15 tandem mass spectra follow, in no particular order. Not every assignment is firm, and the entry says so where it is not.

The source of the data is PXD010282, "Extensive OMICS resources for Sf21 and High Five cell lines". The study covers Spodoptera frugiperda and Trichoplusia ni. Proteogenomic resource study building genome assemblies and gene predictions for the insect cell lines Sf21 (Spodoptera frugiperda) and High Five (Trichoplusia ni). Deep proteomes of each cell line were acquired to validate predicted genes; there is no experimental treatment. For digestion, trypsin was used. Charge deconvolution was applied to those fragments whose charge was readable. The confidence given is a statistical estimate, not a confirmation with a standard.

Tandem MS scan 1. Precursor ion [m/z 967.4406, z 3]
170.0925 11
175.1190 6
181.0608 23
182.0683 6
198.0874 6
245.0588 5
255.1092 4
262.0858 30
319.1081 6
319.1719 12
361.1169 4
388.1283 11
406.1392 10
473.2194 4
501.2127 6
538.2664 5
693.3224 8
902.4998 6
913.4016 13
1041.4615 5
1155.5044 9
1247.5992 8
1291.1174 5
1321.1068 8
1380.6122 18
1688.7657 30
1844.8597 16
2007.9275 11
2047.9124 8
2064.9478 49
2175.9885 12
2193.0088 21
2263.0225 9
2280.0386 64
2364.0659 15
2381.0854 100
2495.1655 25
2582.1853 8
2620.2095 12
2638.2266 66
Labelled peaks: 175.1190 = y(1); 198.0874 = b(2)-64; 245.0588 = b(2)-17; 255.1092 = b(3)-64; 262.0858 = b(2); 319.1081 = b(3); 319.1719 = y(3); 388.1283 = b(4)-18; 406.1392 = b(4); 501.2127 = b(5)-18; 693.3224 = y(7); 913.4016 = y(9); 1041.4615 = y(10); 1155.5044 = y(11); 1247.5992 = y(23)^2; 1291.1174 = y(24)^2; 1380.6122 = y(13); 1688.7657 = y(16); 1844.8597 = y(17); 2007.9275 = y(18); 2047.9124 = y(19)-17; 2064.9478 = y(19); 2175.9885 = y(20)-17; 2193.0088 = y(20); 2263.0225 = y(21)-17; 2280.0386 = y(21); 2620.2095 = y(25)-18; 2638.2266 = y(25)
Possible identities: {"NM(+15.99)GSITSQGYRPPNPQNQGYSSAEGSR isolated at M+1": "99%"}
PTMs: oxidation on M2; Theoretical neutral mass: 2898.2951 Da; Matched intensity: 68%

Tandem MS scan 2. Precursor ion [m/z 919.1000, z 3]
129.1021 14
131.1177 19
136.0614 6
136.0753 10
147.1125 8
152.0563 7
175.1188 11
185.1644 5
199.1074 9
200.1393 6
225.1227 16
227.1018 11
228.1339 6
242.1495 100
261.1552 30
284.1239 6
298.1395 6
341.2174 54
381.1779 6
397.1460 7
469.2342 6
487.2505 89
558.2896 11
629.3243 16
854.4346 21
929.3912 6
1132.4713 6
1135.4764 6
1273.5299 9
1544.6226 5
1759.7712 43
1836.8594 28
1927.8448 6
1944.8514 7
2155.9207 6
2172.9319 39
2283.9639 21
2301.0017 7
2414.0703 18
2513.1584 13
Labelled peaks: 129.1021 = y(1)-18; 147.1125 = y(1); 199.1074 = internal PE-28; 200.1393 = internal QV-28; 225.1227 = b(2)-17; 227.1018 = internal PE; 228.1339 = internal QV; 242.1495 = b(2); 261.1552 = y(3); 284.1239 = internal PEG; 298.1395 = internal APE; 341.2174 = b(3); 487.2505 = y(5); 558.2896 = y(6); 629.3243 = y(7); 1759.7712 = y(18); 1944.8514 = y(20); 2155.9207 = y(23)-17; 2172.9319 = y(23); 2283.9639 = y(24)-17; 2301.0017 = y(24); 2414.0703 = y(25); 2513.1584 = y(26)
Possible identities: {"IQVLQGGNGQPESGRDSASEDAAPEGGK isolated at M+1": "85%"}
PTMs: none; Theoretical neutral mass: 2753.2852 Da; Matched intensity: 76%

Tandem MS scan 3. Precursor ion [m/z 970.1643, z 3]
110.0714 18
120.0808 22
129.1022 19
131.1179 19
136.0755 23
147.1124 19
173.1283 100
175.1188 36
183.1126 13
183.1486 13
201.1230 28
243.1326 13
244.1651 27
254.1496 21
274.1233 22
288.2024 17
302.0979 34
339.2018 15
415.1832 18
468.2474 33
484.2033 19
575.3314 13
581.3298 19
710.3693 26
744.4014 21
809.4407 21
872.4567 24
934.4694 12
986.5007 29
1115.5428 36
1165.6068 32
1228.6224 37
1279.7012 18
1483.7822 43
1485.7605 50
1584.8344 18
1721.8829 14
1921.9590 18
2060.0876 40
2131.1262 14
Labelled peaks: 110.0714 = imm H; 136.0755 = imm Y; 173.1283 = a(2); 175.1188 = y(1); 183.1126 = b(2)-18; 201.1230 = b(2); 243.1326 = internal EL; 288.2024 = y(2); 302.0979 = internal N(+0.98)GE; 339.2018 = internal PLQ; 415.1832 = internal IN(+0.98)GE; 484.2033 = b(5)-18; 575.3314 = internal PLQHV; 744.4014 = y(7); 872.4567 = y(9); 986.5007 = y(10); 1115.5428 = y(11); 1228.6224 = y(12); 1485.7605 = y(15); 1584.8344 = y(16); 1721.8829 = y(17); 2060.0876 = y(20); 2131.1262 = y(21)
Possible identities: {"SIN(+0.98)GELYAPLQHVSAVLENGAAEQAGIR": "90%"}
PTMs: deamidation on N3; Theoretical neutral mass: 2907.4726 Da; Matched intensity: 62%

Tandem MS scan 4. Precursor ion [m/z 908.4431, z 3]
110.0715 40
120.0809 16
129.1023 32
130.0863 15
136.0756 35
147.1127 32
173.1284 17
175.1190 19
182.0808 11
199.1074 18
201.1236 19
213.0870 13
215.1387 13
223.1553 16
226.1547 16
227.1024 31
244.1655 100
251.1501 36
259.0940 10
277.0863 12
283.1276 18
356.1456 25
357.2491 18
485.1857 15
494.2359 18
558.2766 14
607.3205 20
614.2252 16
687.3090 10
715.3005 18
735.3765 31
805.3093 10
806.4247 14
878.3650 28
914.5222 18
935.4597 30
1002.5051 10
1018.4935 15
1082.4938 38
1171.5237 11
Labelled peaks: 110.0715 = imm H; 129.1023 = y(1)-18; 130.0863 = y(1)-17; 147.1127 = y(1); 199.1074 = internal PE-28; 223.1553 = a(2); 226.1547 = y(2)-18; 227.1024 = internal PE; 244.1655 = y(2); 251.1501 = b(2); 259.0940 = internal EE; 277.0863 = internal EM(+15.99); 356.1456 = internal PEE; 357.2491 = y(3); 485.1857 = internal PEEE; 494.2359 = b(4); 607.3205 = b(5); 735.3765 = b(6); 914.5222 = y(8); 935.4597 = b(8); 1018.4935 = b(9)-64; 1082.4938 = b(9)
Possible identities: {"LHNELQAEM(+15.99)PEEEEIETDVIIPK isolated at M+1": "99%"}
PTMs: oxidation on M9; Theoretical neutral mass: 2721.3055 Da; Matched intensity: 67%

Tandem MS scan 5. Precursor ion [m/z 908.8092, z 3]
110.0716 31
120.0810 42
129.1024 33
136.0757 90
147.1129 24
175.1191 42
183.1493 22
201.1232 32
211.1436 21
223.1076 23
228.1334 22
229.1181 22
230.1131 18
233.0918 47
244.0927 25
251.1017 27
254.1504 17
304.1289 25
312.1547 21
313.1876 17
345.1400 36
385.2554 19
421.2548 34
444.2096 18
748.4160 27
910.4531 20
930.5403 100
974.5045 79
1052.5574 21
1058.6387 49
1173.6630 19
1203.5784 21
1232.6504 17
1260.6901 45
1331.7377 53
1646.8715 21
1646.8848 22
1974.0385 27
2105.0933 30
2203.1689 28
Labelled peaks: 120.0810 = imm F; 136.0757 = imm Y; 175.1191 = y(1); 201.1232 = internal SL; 223.1076 = a(2); 228.1334 = internal VQ; 229.1181 = internal VE; 233.0918 = b(2)-18; 251.1017 = b(2); 304.1289 = b(3)-18; 421.2548 = y(3); 444.2096 = internal QSDI; 930.5403 = y(8); 1052.5574 = y(19)^2; 1058.6387 = y(9); 1173.6630 = y(10); 1260.6901 = y(11); 1331.7377 = y(12); 1646.8715 = y(15); 2203.1689 = y(20)
Possible identities: {"YSASLVETVQSDIASDKPAILDVFR": "45%", "YSASLVETVQSDIASDKPALLDVFR": "45%"}

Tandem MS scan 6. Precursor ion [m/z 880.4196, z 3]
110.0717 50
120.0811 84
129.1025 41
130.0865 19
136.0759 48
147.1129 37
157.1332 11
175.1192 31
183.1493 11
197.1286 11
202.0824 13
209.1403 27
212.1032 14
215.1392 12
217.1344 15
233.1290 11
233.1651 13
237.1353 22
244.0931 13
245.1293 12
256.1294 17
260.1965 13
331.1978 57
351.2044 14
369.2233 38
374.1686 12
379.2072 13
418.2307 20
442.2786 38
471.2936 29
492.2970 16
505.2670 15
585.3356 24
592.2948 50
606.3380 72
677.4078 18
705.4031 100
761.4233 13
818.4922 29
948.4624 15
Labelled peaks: 110.0717 = imm H; 120.0811 = imm F; 129.1025 = y(1)-18; 130.0865 = y(1)-17; 136.0759 = imm Y; 147.1129 = y(1); 209.1403 = a(2); 237.1353 = b(2); 244.0931 = internal EN; 331.1978 = y(3); 379.2072 = b(4); 418.2307 = y(4); 492.2970 = b(5); 505.2670 = y(5); 592.2948 = y(6); 606.3380 = b(6); 677.4078 = a(7); 705.4031 = b(7); 818.4922 = b(8); 948.4624 = y(9)
Possible identities: {"HVAALNVIENFGDM(+15.99)YNEISSSPSK isolated at M+1": "98%"}
PTMs: oxidation on M14; Theoretical neutral mass: 2637.2381 Da; Matched intensity: 68%

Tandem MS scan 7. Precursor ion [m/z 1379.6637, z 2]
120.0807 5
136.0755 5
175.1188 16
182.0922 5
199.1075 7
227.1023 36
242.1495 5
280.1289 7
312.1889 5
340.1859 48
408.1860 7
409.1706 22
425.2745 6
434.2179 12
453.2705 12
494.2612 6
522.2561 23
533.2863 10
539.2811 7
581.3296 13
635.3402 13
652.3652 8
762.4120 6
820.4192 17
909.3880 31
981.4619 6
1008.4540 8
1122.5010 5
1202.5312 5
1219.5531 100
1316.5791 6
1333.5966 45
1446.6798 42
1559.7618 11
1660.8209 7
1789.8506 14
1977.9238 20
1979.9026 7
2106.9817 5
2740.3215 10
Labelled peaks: 175.1188 = y(1); 182.0922 = b(2)-18; 199.1075 = internal PE-28; 227.1023 = internal PE; 280.1289 = b(3)-17; 340.1859 = internal PEL; 408.1860 = b(4)-18; 409.1706 = b(4)-17; 434.2179 = y(3); 453.2705 = internal PELL; 522.2561 = b(5)-17; 533.2863 = y(4); 539.2811 = b(5); 635.3402 = b(6)-17; 652.3652 = b(6); 820.4192 = b(8)-18; 909.3880 = y(7); 1008.4540 = y(8); 1122.5010 = y(9); 1202.5312 = y(10)-17; 1219.5531 = y(10); 1316.5791 = y(11)-17; 1333.5966 = y(11); 1446.6798 = y(12); 1559.7618 = y(13); 1660.8209 = y(14); 1789.8506 = y(15); 1977.9238 = y(17)
Possible identities: {"QAPELLQ(+0.98)GMETILNPNVSC(+57.02)EVC(+57.02)VR": "65%", "QAPELLQGMETILNPNVSC(+57.02)EVC(+57.02)VR isolated at M+1": "25%"}

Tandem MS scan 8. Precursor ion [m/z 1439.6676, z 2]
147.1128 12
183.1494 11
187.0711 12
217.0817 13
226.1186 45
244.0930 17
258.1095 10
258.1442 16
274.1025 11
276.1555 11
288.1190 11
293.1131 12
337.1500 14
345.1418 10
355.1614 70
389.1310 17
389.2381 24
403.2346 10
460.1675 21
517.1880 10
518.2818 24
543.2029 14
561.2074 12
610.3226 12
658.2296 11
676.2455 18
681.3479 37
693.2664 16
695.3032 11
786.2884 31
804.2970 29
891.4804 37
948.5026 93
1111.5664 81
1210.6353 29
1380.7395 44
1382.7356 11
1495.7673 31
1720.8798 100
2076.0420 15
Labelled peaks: 147.1128 = y(1); 187.0711 = internal DA; 217.0817 = b(2); 226.1186 = internal QP; 244.0930 = internal DQ; 258.1095 = internal QE; 258.1442 = y(2)-18; 274.1025 = internal DAS; 276.1555 = y(2); 288.1190 = b(3); 293.1131 = internal YE; 337.1500 = internal PQE-18; 345.1418 = internal ASGE; 355.1614 = internal PQE; 389.1310 = internal SGED; 389.2381 = y(3); 518.2818 = y(4); 543.2029 = b(6)-18; 610.3226 = internal PQN(+0.98)GLV; 658.2296 = b(7)-18; 676.2455 = b(7); 681.3479 = y(5); 695.3032 = internal PQEPQN(+0.98); 786.2884 = b(8)-18; 804.2970 = b(8); 891.4804 = y(7); 948.5026 = y(8); 1111.5664 = y(9); 1210.6353 = y(10); 1380.7395 = y(12); 1495.7673 = y(13); 1720.8798 = y(15)
Possible identities: {"TDASGEDQPQEPQN(+0.98)GLVYGPIYELEK": "90%"}
PTMs: deamidation on N14; Theoretical neutral mass: 2877.3192 Da; Matched intensity: 89%

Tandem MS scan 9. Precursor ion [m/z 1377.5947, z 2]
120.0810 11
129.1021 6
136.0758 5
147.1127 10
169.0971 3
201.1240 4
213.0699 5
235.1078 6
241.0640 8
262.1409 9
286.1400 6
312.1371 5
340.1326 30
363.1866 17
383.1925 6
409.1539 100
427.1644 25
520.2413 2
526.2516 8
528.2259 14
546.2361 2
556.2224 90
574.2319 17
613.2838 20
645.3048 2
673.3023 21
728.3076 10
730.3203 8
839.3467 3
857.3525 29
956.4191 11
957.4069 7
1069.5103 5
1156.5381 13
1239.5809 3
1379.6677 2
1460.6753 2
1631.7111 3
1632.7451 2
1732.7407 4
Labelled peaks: 120.0810 = imm F; 129.1021 = y(1)-18; 136.0758 = imm Y; 147.1127 = y(1); 201.1240 = internal VT; 213.0699 = a(2); 235.1078 = internal SF; 241.0640 = b(2); 262.1409 = y(2); 286.1400 = internal VGE; 312.1371 = a(3); 340.1326 = b(3); 363.1866 = y(3); 409.1539 = b(4)-18; 427.1644 = b(4); 526.2516 = y(4); 546.2361 = a(5); 556.2224 = b(5)-18; 574.2319 = b(5); 613.2838 = y(5); 645.3048 = a(6); 673.3023 = b(6); 728.3076 = y(6); 730.3203 = b(7); 839.3467 = y(7)-18; 857.3525 = y(7); 956.4191 = y(8); 1069.5103 = y(9); 1156.5381 = y(10); 1239.5809 = y(11)-64; 1631.7111 = y(15)-64
Possible identities: {"C(+39.99)PVSFVGEVTGDGYM(+15.99)SLVEDSYTDK": "75%"}

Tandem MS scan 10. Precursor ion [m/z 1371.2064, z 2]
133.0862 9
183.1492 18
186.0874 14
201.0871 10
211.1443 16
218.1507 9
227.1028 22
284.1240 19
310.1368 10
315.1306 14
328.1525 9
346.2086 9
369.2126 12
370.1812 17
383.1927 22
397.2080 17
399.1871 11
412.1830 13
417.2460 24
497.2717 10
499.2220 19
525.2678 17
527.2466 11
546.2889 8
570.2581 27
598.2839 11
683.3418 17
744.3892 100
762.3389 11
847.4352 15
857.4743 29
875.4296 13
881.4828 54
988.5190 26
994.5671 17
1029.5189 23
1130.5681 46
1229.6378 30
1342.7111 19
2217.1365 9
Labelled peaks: 183.1492 = internal PL-28; 186.0874 = b(3); 201.0871 = internal AE; 211.1443 = internal PL; 218.1507 = y(2); 227.1028 = internal EP; 284.1240 = internal PEG; 315.1306 = b(4); 328.1525 = internal PTE; 346.2086 = y(3); 383.1927 = internal GDIP; 397.2080 = internal LPEG; 399.1871 = internal PTEA; 412.1830 = b(5); 417.2460 = y(4); 497.2717 = a(6); 525.2678 = b(6); 527.2466 = internal PTEAQ; 546.2889 = y(5); 598.2839 = internal PTEAQA; 744.3892 = y(7); 857.4743 = y(8); 1029.5189 = y(10); 1130.5681 = y(11); 1229.6378 = y(12); 1342.7111 = y(13); 2217.1365 = y(20)
Possible identities: {"GGAEPLPEGLFW(+31.99)LLVTGDIPTEAQAK": "85%"}
PTMs: dioxidation on W12; Theoretical neutral mass: 2740.3960 Da; Matched intensity: 69%

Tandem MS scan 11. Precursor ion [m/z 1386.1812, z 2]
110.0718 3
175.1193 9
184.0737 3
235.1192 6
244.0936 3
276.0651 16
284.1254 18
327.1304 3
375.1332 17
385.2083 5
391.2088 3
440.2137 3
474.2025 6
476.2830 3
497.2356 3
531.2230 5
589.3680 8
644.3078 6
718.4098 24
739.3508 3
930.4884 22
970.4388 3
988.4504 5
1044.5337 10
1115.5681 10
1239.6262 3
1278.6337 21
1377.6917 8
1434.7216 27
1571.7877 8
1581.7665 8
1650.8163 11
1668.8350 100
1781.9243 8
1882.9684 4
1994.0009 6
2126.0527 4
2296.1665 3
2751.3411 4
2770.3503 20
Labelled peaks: 110.0718 = imm H; 175.1193 = y(1); 235.1192 = internal PH; 244.0936 = internal DQ; 276.0651 = b(2); 327.1304 = internal NPD; 375.1332 = b(3); 385.2083 = internal VGLD; 391.2088 = internal PHGV; 474.2025 = b(4); 476.2830 = y(4); 531.2230 = b(5); 589.3680 = y(5); 644.3078 = b(6); 718.4098 = y(6); 930.4884 = y(8); 970.4388 = b(9)-18; 988.4504 = b(9); 1044.5337 = y(9); 1115.5681 = y(10); 1278.6337 = y(11); 1377.6917 = y(12); 1434.7216 = y(13); 1571.7877 = y(14); 1650.8163 = y(15)-18; 1668.8350 = y(15); 1781.9243 = y(16); 1882.9684 = y(17); 1994.0009 = y(18)-17; 2126.0527 = y(19); 2296.1665 = y(21)
Possible identities: {"DC(+57.02)VVGLDQTLPHGVYANPDELSTLR isolated at M+2": "99%"}
PTMs: carbamidomethylation on C2; Theoretical neutral mass: 2768.3439 Da; Matched intensity: 85%

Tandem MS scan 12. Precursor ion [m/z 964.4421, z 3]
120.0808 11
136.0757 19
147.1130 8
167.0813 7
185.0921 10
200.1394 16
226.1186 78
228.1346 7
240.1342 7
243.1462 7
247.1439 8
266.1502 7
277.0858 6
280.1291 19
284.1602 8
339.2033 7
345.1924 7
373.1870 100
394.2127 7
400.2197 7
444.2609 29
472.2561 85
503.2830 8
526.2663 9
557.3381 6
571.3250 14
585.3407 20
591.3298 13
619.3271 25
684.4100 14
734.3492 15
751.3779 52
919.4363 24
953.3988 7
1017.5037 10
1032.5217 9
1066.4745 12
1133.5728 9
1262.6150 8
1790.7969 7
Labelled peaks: 147.1130 = y(1); 200.1394 = a(2); 228.1346 = b(2); 503.2830 = y(4); 919.4363 = y(8); 953.3988 = b(8); 1032.5217 = y(9); 1066.4745 = b(9); 1133.5728 = y(10); 1262.6150 = y(11)
Possible identities: {"NLQEEHDSLSTQ(+0.98)VM(+15.99)ETISEAENLEK": "85%", "NLQEEHDSLSTQVM(+15.99)ETISEAENLEK isolated at M+1": "5%"}
PTMs: deamidation on Q12 and oxidation on M14; Theoretical neutral mass: 2890.3026 Da; Matched intensity: 15%

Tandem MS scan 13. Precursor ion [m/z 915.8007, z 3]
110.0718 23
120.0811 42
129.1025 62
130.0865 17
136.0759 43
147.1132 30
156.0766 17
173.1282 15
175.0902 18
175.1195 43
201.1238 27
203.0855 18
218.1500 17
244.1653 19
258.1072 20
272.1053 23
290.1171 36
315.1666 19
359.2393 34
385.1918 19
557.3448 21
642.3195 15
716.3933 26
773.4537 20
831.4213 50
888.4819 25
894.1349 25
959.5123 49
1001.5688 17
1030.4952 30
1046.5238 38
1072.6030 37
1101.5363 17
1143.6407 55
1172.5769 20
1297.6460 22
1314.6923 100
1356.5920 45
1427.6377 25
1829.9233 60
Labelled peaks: 175.1195 = y(1); 290.1171 = internal M(+15.99)AA; 359.2393 = y(3); 642.3195 = b(5); 716.3933 = y(6); 831.4213 = y(7); 894.1349 = parent-64^3; 959.5123 = y(8); 1030.4952 = b(8); 1072.6030 = y(9); 1101.5363 = b(9); 1143.6407 = y(10); 1172.5769 = b(10)
Possible identities: {"LRNEELQM(+15.99)AASENVALKDELDALR isolated at M+1": "90%"}
PTMs: oxidation on M8; Theoretical neutral mass: 2743.3811 Da; Matched intensity: 35%

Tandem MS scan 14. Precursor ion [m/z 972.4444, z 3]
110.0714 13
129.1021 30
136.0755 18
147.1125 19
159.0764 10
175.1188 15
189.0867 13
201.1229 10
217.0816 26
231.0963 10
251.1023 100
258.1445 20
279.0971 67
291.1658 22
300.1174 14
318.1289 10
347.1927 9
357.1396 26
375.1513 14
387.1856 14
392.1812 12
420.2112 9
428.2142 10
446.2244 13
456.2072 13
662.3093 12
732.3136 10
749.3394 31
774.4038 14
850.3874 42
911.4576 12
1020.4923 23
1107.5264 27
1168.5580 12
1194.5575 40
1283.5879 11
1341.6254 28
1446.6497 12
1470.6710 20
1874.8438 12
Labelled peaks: 110.0714 = imm H; 129.1021 = y(1)-18; 136.0755 = imm Y; 147.1125 = y(1); 189.0867 = internal ST; 201.1229 = internal IS; 231.0963 = internal TE; 251.1023 = a(2); 258.1445 = y(2)-18; 279.0971 = b(2); 300.1174 = internal STE-18; 318.1289 = internal STE; 347.1927 = y(3); 387.1856 = internal TLDG; 392.1812 = b(3); 428.2142 = internal GLQE; 774.4038 = y(7); 911.4576 = y(8); 1168.5580 = y(11); 1283.5879 = y(12); 1446.6497 = y(13); 1874.8438 = y(17)
Possible identities: {"DYISTETLDGENKYDAGEHGLQEAEK isolated at M+3": "90%"}
PTMs: none; Theoretical neutral mass: 2911.2996 Da; Matched intensity: 54%

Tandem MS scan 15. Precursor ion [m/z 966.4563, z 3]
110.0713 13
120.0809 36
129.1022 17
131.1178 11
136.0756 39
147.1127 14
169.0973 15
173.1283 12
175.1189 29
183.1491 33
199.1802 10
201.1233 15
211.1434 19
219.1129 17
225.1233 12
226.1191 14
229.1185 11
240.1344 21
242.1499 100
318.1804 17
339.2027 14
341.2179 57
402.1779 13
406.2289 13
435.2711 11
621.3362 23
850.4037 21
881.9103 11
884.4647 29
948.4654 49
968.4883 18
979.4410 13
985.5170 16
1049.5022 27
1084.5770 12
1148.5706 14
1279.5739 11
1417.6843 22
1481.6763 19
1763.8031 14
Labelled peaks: 110.0713 = imm H; 120.0809 = imm F; 136.0756 = imm Y; 175.1189 = y(1); 402.1779 = a(3); 435.2711 = y(3); 621.3362 = y(5); 850.4037 = y(7); 979.4410 = y(8)
Possible identities: {"HYELTYLDASEPIGDTIENN(+0.98)ADFIR": "45%", "HYELTYLDASEPIGDTIEN(+0.98)NADFIR": "15%"}